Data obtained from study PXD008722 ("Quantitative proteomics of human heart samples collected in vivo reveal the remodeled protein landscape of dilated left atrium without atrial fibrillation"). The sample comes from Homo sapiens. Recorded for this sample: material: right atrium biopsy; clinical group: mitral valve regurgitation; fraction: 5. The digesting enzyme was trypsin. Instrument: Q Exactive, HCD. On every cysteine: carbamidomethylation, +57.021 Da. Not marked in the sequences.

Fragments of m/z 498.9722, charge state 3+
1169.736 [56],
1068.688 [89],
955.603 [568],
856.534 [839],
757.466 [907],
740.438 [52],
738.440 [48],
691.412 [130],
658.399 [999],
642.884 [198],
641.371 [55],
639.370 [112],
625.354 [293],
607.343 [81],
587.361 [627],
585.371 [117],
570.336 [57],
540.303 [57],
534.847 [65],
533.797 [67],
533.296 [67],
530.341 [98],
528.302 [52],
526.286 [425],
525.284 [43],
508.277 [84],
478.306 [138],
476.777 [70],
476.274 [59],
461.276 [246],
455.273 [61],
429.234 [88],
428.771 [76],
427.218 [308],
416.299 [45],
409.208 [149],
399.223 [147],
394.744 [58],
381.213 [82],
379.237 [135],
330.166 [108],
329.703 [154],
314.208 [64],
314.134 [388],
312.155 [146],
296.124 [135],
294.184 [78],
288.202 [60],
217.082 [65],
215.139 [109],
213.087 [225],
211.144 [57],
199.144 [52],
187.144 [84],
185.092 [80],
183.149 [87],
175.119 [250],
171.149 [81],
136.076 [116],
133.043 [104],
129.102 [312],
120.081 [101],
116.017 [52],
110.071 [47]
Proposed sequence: IPDTIVVVAGNKLR, probability 99%
Monoisotopic mass: 1493.8930 Da; Share of listed intensity explained: 87%; Cleavages seen: 13 of 13; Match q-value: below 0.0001; Protein match: Myosin-binding protein C, cardiac-type (MYBPC3, Q14896); Location: 655-668; Species: Homo sapiens; Observed mass: 1493.895 Da
Peak identities:
int VV-CO	171.149
y1	175.119
a2	183.149
int PD-CO	185.092
int TI-CO	187.144
int VV	199.144
b2	211.144
int PD	213.087
int TI	215.139
int DT	217.082
y2	288.202
y5²⁺	294.184
int PDT-H2O	296.124
int DTI-H2O	312.155
int PDT	314.134
int TIV	314.208
y6²⁺	329.703
int DTI	330.166
y7²⁺	379.237
a4	399.223
b4-H2O	409.208
y3	416.299
b4	427.218
y8²⁺	428.771
int DTIV	429.234
y13³⁺	461.276
y9²⁺	478.306
int PDTIV	526.286
y4	530.341
y10²⁺	534.847
b5	540.303
y5-NH3	570.336
y11²⁺	585.371
y5	587.361
int PDTIVV	625.354
b6	639.370
y6-NH3	641.371
y12²⁺	642.884
y6	658.399
y13²⁺	691.412
b7	738.440
y7-NH3	740.438
y7	757.466
y8	856.534
y9	955.603
y10	1068.688
y11	1169.736